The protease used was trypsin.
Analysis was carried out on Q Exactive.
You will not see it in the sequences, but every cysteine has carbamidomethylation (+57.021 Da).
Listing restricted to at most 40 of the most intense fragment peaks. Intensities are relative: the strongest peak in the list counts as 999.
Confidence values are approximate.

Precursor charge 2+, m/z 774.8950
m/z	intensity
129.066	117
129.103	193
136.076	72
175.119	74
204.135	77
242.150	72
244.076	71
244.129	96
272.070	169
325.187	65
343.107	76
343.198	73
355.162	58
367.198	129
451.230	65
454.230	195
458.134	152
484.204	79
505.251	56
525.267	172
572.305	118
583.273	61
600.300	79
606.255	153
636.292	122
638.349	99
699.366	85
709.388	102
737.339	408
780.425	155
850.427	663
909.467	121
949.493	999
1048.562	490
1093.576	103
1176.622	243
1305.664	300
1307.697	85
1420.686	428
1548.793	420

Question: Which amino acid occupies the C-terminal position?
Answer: Arginine, symbol R.

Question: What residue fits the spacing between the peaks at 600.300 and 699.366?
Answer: Delta = 99.066; match: valine (V) (residue mass 99.068).

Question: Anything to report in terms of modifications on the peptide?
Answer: No modifications to list.

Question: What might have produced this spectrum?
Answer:
* KDEQVVLTMGSWR - 0.99

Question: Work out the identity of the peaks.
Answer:
y1: 175.12
b2: 244.13
b3-H2O: 355.16
b4-NH3: 484.20
y4: 505.25
a5: 572.31
b5-NH3: 583.27
b5: 600.30
y5: 636.29
b6: 699.37
y6: 737.34
y7: 850.43
y8: 949.49
y9: 1048.56
y10: 1176.62
y11: 1305.66
y12: 1420.69
p: 1548.79
Looks chimeric with: ECADYEAAIASYGK [z=2] - y2 204.14, y3 367.20, y4 454.23, y5 525.27, y6 638.35, y7 709.39, y8 780.43, y9 909.47